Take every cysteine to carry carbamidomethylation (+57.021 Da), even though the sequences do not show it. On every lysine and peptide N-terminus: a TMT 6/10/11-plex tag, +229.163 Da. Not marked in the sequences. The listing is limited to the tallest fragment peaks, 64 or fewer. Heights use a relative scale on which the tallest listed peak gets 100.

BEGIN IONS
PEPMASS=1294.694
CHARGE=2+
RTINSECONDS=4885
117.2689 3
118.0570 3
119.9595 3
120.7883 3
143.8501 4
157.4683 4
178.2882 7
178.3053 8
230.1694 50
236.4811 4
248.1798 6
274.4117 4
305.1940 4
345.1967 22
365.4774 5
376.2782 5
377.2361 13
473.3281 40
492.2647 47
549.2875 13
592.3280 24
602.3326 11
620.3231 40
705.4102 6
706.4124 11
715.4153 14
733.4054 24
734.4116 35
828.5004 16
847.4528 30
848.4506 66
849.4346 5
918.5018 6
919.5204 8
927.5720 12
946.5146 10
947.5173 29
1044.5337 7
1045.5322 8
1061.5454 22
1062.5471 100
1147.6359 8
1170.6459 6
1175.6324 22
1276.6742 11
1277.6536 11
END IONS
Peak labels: 376.28 is y(1) | 473.33 is y(2) | 345.20 is b(1) | 602.33 is b(4) | 715.42 is b(5) | 828.50 is b(6) | 927.57 is b(7) | 1170.65 is b(9) | 230.17 is whole tag
Interpretation: N(deam)GSLILVQDSDSDNNSLLPK
Confidence: probable, 90%
Mods: deamidation on N1 | Chemical formula: C105[13C]8H188N26[15N]2O40 | Matched intensity: 22% | Bond coverage: 8 of 19 | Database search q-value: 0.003

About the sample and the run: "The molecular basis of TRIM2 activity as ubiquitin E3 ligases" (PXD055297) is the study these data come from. Species in the dataset: Homo sapiens and Mus musculus. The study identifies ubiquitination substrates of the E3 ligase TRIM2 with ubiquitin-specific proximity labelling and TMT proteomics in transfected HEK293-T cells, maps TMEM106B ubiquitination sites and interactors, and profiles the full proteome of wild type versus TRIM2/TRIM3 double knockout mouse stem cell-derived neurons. Experimental condition: method: TMT isobaric labelling, high pH reversed-phase fractionation, nanoLC-MS/MS DDA; fraction: fraction 11. Peptides were produced with trypsin as the protease. Ion dissociation was performed by HCD.